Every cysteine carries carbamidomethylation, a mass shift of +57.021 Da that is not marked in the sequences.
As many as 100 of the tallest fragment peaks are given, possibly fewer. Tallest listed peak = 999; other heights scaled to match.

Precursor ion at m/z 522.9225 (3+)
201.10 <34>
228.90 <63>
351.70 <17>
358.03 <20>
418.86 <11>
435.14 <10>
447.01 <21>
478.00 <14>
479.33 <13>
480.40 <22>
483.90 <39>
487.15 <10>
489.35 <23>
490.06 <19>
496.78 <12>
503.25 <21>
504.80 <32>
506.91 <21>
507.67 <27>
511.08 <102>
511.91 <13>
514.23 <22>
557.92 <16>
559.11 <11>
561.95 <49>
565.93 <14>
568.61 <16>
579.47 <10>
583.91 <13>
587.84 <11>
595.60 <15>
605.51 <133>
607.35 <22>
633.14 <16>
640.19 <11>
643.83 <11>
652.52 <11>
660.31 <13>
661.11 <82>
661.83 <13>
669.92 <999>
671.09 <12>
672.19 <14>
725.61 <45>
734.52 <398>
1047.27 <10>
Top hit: VEESYQEEKNRR
How sure: 0.99
PTMs: none | Calculated monoisotopic mass: 1565.7434 Da | Intensity explained: 70% | Bonds covered: 4 of 11 | Source protein: Septation ring formation regulator EzrA (ezrA, A0A2T5IR57) | Species: Trichococcus patagoniensis | Residues the ladder does not order: S4-Y5, Q6-R12
Peaks accounted for:
480.40	y_7++
605.51	y_9++
669.92	y_10++
447.01	y_10+++
734.52	y_11++
228.90	b_2
661.11	y_10-H2O++
201.10	a_2

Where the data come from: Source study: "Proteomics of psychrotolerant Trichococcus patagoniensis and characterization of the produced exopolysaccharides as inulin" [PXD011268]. Species: Trichococcus patagoniensis. Sample conditions: strain: DSM 18806T; material: cells; treatment: growth at 0 °C; extract: French press lysate, in-gel tryptic digest; fraction: gel slice b. The protease used was trypsin. Peptides were fragmented with CID and the spectra were recorded on LTQ Orbitrap. Low-resolution MS/MS; allow 0.5 m/z on fragment masses.